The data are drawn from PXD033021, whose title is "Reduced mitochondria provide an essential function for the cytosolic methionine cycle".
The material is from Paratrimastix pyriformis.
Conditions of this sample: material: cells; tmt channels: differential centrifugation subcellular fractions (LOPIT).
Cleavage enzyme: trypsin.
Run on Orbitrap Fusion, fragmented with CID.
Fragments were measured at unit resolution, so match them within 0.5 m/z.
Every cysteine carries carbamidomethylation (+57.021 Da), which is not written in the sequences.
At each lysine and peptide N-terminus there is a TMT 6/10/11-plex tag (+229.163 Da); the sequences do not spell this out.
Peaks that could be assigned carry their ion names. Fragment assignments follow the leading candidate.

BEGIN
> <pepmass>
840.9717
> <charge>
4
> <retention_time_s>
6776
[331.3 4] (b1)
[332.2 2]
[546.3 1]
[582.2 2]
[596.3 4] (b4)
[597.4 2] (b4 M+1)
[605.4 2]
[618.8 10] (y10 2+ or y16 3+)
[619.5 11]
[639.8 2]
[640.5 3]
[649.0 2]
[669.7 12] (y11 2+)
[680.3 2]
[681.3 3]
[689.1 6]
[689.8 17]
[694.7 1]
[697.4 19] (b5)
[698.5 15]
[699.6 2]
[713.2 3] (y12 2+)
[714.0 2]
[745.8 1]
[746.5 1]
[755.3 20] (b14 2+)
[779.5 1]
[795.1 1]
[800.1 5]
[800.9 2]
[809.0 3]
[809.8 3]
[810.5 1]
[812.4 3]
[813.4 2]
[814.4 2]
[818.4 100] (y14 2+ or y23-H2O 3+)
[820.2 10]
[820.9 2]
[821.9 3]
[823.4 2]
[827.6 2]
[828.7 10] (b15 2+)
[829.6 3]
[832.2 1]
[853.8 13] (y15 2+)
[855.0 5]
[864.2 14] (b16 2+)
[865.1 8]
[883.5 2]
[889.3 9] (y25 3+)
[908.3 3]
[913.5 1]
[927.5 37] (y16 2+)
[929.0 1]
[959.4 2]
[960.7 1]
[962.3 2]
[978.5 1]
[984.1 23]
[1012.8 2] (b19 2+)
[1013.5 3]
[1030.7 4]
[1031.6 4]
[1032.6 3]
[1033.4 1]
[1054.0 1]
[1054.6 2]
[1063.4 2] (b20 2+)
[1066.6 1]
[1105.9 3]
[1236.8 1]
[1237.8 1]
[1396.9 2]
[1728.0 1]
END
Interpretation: TPPATPPSSSGSVLFAPLSTPPSGTPAKPR [0.90]
Mods: only the fixed ones
Calculated monoisotopic mass: 3359.8495 Da
Cleavages seen: 9 of 29
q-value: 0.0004
From protein: Sey1/RHD3-like three-helix bundle domain-containing protein (PAPYR_8143, A0ABQ8UDY4)
Organism: Paratrimastix pyriformis
Measured neutral mass: 3359.858 Da
Stretches of unproven order: P2-A4, P6-L14, P17-L18, P21-R30